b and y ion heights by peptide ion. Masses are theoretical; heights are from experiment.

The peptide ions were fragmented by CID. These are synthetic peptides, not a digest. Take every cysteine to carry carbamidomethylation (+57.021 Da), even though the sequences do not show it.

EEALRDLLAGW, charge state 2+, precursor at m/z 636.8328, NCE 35
205.097 [52] <y1>
262.119 [100] <y2>
333.156 [29] <y3>
414.217 [19] <b7²⁺>
443.214 [21] <b4>
446.240 [37] <y4>
470.759 [32] <b8²⁺>
506.277 [33] <b9²⁺>
534.788 [59] <b10²⁺>
559.324 [46] <y5>
599.315 [68] <b5>
714.342 [12] <b6>
940.510 [33] <b8>
943.536 [8] <y8>
1011.547 [54] <b9>
1014.573 [11] <y9>
1068.568 [23] <b10>
1143.616 [19] <y10>

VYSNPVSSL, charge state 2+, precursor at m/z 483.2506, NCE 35
219.134 [28] <y2>
263.139 [8] <b2>
306.166 [56] <y3>
350.171 [5] <b3>
405.234 [11] <y4>
464.214 [61] <b4>
502.287 [82] <y5>
561.267 [5] <b5>
616.330 [5] <y6>
660.335 [100] <b6>
703.362 [10] <y7>
747.367 [41] <b7>
834.399 [34] <b8>
866.425 [1] <y8>

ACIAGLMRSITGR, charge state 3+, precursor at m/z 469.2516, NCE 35
167.098 [1] <y3²⁺>
175.119 [1] <y1>
232.075 [17] <b2>
232.140 [17] <y2>
267.156 [1] <y5²⁺>
333.188 [3] <y3>
345.159 [9] <b3>
345.206 [9] <y6²⁺>
410.727 [2] <y7²⁺>
416.196 [4] <b4>
437.225 [2] <b8²⁺>
473.218 [1] <b5>
480.741 [1] <b9²⁺>
495.779 [19] <y9²⁺>
531.298 [38] <y10²⁺>
533.304 [2] <y5>
537.283 [1] <b10²⁺>
586.302 [1] <b6>
587.807 [100] <b11²⁺>
587.840 [100] <y11²⁺>
616.318 [1] <b12²⁺>
667.855 [3] <y12²⁺>
689.405 [1] <y6>
717.342 [1] <b7>
820.446 [1] <y7>
960.475 [1] <b9>
1073.559 [1] <b10>

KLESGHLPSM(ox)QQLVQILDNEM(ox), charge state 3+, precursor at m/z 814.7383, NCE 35
229.634 [1] <b4²⁺>
242.186 [1] <b2>
258.145 [1] <b5²⁺>
295.096 [4] <y2>
371.229 [1] <b3>
383.216 [1] <b7²⁺>
409.139 [5] <y3>
431.743 [1] <b8²⁺>
458.261 [1] <b4>
475.259 [2] <b9²⁺>
515.282 [1] <b5>
524.166 [12] <y4>
548.776 [4] <b10²⁺>
612.806 [6] <b11²⁺>
637.250 [24] <y5>
652.341 [5] <b6>
676.835 [10] <b12²⁺>
733.377 [41] <b13²⁺>
750.334 [29] <y6>
765.425 [19] <b7>
782.911 [100] <b14²⁺>
846.941 [41] <b15²⁺>
862.478 [3] <b8>
878.392 [33] <y7>
903.483 [71] <b16²⁺>
949.510 [2] <b9>
960.025 [90] <b17²⁺>
964.466 [2] <y16²⁺>
977.461 [11] <y8>
992.977 [3] <y17²⁺>
1017.538 [35] <b18²⁺>
1036.493 [6] <y18²⁺>
1074.560 [28] <b19²⁺>
1090.545 [6] <y9>
1096.546 [1] <b10>
1101.014 [4] <y19²⁺>
1139.081 [81] <b20²⁺>
1157.556 [4] <y20²⁺>
1218.604 [3] <y10>
1224.604 [1] <b11>
1346.662 [2] <y11>
1352.663 [1] <b12>
1465.747 [1] <b13>
1564.815 [1] <b14>
1677.782 [1] <y14>

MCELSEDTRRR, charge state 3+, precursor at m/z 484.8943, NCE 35
166.114 [1] <y2²⁺>
175.119 [3] <y1>
244.164 [1] <y3²⁺>
292.078 [14] <b2>
294.688 [21] <y4²⁺>
331.220 [1] <y2>
352.202 [3] <y5²⁺>
416.723 [2] <y6²⁺>
421.121 [6] <b3>
460.239 [11] <y7²⁺>
487.321 [1] <y3>
516.781 [19] <y8²⁺>
534.205 [2] <b4>
561.731 [1] <b9²⁺>
581.302 [100] <y9²⁺>
588.369 [1] <y4>
621.237 [1] <b5>
639.782 [5] <b10²⁺>
661.318 [73] <y10²⁺>
703.396 [1] <y5>
750.280 [1] <b6>
832.438 [1] <y6>
865.307 [3] <b7>
966.354 [1] <b8>

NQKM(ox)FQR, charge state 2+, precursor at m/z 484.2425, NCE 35
175.119 [49] <y1>
243.109 [67] <b2>
299.144 [12] <y4²⁺>
303.178 [27] <y2>
333.157 [9] <b5²⁺>
363.192 [48] <y5²⁺>
371.204 [33] <b3>
427.221 [93] <y6²⁺>
450.246 [60] <y3>
518.239 [12] <b4>
597.281 [100] <y4>
665.308 [9] <b5>
725.376 [91] <y5>
793.366 [32] <b6>
853.435 [4] <y6>

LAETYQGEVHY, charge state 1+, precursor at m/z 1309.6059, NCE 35
415.219 [1] <b4>
418.208 [2] <y3>
547.251 [2] <y4>
578.282 [2] <b5>
604.273 [13] <y5>
706.341 [3] <b6>
732.331 [4] <y6>
763.362 [2] <b7>
892.405 [11] <b8>
895.394 [9] <y7>
991.473 [20] <b9>
996.442 [21] <y8>
1125.485 [9] <y9>
1128.532 [100] <b10>
1196.522 [3] <y10>

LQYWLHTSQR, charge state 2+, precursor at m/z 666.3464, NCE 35
242.150 [25] <b2>
303.178 [4] <y2>
314.662 [1] <y5²⁺>
371.204 [3] <y6²⁺>
390.210 [14] <y3>
405.213 [22] <b3>
464.243 [6] <y7²⁺>
491.257 [45] <y4>
515.261 [1] <b8²⁺>
545.775 [87] <y8²⁺>
579.291 [2] <b9²⁺>
591.293 [16] <b4>
609.804 [13] <y9²⁺>
628.316 [100] <y5>
704.377 [16] <b5>
741.400 [64] <y6>
841.436 [30] <b6>
927.480 [58] <y7>
942.483 [10] <b7>
1029.515 [3] <b8>
1090.543 [73] <y8>
1157.574 [5] <b9>
1218.601 [1] <y9>

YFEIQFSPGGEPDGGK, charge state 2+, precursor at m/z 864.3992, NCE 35
261.156 [2] <y3>
311.139 [10] <b2>
376.183 [1] <y4>
407.190 [1] <y9²⁺>
440.182 [24] <b3>
473.235 [24] <y5>
553.266 [14] <b4>
588.270 [2] <y12²⁺>
602.278 [3] <y6>
644.812 [3] <y13²⁺>
659.299 [5] <y7>
681.324 [15] <b5>
709.333 [4] <y14²⁺>
716.321 [8] <y8>
782.868 [2] <y15²⁺>
813.374 [100] <y9>
828.393 [35] <b6>
900.406 [77] <y10>
915.425 [35] <b7>
1012.477 [1] <b8>
1047.474 [57] <y11>
1069.499 [3] <b9>
1126.520 [3] <b10>
1175.533 [35] <y12>
1255.563 [22] <b11>
1288.617 [17] <y13>
1352.616 [1] <b12>
1417.659 [4] <y14>
1467.643 [4] <b13>
1524.664 [1] <b14>
1564.728 [1] <y15>
1581.686 [2] <b15>

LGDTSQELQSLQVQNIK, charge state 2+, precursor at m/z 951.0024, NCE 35
374.240 [16] <y3>
387.187 [2] <b4>
474.219 [3] <b5>
502.298 [34] <y4>
529.304 [1] <y9²⁺>
601.367 [41] <y5>
602.278 [10] <b6>
650.367 [3] <y11²⁺>
714.396 [5] <y12²⁺>
729.425 [71] <y6>
731.321 [16] <b7>
757.912 [3] <y13²⁺>
808.436 [8] <y14²⁺>
842.509 [35] <y7>
844.405 [32] <b8>
865.950 [7] <y15²⁺>
929.541 [100] <y8>
972.463 [29] <b9>
1057.600 [65] <y9>
1059.495 [10] <b10>
1170.684 [52] <y10>
1172.579 [25] <b11>
1299.727 [31] <y11>
1300.638 [32] <b12>
1399.706 [50] <b13>
1427.785 [12] <y12>
1514.817 [6] <y13>
1527.765 [24] <b14>
1615.865 [1] <y14>
1641.808 [10] <b15>
1754.892 [10] <b16>

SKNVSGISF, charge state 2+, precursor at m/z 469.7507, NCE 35
166.086 [23] <y1>
215.126 [1] <b4²⁺>
216.134 [8] <b2>
253.118 [93] <y2>
287.153 [1] <b6²⁺>
330.177 [2] <b3>
343.695 [1] <b7²⁺>
366.202 [3] <y3>
387.211 [6] <b8²⁺>
423.224 [15] <y4>
426.235 [1] <y8²⁺>
429.246 [28] <b4>
510.256 [26] <y5>
516.278 [22] <b5>
573.299 [3] <b6>
609.324 [2] <y6>
686.383 [100] <b7>
723.367 [15] <y7>
773.415 [29] <b8>
851.462 [1] <y8>

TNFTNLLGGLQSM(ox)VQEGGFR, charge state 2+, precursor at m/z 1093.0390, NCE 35
322.187 [1] <y2>
363.166 [2] <b3>
379.209 [3] <y3>
436.230 [20] <y4>
464.214 [2] <b4>
565.273 [19] <y5>
578.257 [1] <b5>
691.330 [12] <y13²⁺>
691.341 [12] <b6>
693.331 [30] <y6>
747.872 [1] <y14²⁺>
792.400 [22] <y7>
804.414 [15] <y15²⁺>
804.425 [15] <b7>
861.436 [11] <y16²⁺>
861.446 [11] <b8>
911.959 [6] <y17²⁺>
918.468 [4] <b9>
939.435 [13] <y8>
985.494 [14] <y18²⁺>
1026.467 [54] <y9>
1031.552 [16] <b10>
1154.526 [44] <y10>
1159.611 [13] <b11>
1246.643 [5] <b12>
1267.610 [12] <y11>
1324.631 [32] <y12>
1381.653 [100] <y13>
1393.678 [9] <b13>
1492.746 [10] <b14>
1494.737 [34] <y14>
1607.821 [6] <y15>
1620.805 [6] <b15>
1721.864 [4] <y16>
1749.848 [7] <b16>
1806.869 [2] <b17>
1822.912 [1] <y17>
1863.891 [2] <b18>